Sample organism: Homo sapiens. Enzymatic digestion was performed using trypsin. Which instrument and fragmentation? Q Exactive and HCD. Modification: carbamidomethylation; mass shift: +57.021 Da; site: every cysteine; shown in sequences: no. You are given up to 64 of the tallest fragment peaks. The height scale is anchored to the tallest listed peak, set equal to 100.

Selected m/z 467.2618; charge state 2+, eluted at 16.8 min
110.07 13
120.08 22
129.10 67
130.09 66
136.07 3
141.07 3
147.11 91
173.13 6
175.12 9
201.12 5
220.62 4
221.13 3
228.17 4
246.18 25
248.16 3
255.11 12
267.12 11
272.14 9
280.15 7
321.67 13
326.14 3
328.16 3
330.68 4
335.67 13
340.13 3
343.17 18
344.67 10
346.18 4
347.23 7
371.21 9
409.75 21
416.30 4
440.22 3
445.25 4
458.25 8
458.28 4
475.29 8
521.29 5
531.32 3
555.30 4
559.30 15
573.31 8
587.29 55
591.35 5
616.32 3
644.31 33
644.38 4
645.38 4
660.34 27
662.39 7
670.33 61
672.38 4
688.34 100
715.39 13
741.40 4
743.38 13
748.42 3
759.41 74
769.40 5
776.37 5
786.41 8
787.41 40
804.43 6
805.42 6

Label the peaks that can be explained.
y1 +K 147.11, y2 +V 246.18, y3 +T 347.23, y5 +PF 591.35, y6 +A 662.39, y7++ +R 409.75, b2 +DR 272.14, b3 +A 343.17, b4 +P 440.22, b4++ 220.62, b5 +F 587.29, b6 +T 688.34, b6++ 344.67, b7 +V 787.41, y1-H2O 129.10, y1-NH3 130.09, y2-H2O 228.17, y6-H2O 644.38, b2-NH3 255.11, b3-NH3 326.14, b6-H2O 670.33, b6-H2O++ 335.67, b7-H2O 769.40, a5 559.30, a6 660.34, a7 759.41, internal TV-CO 173.13, internal TV 201.12, internal PFT-H2O 328.16, internal PFT 346.18, internal PFTV 445.25, imm(F) 120.08

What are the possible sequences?
* DRAPFTVK | 0.99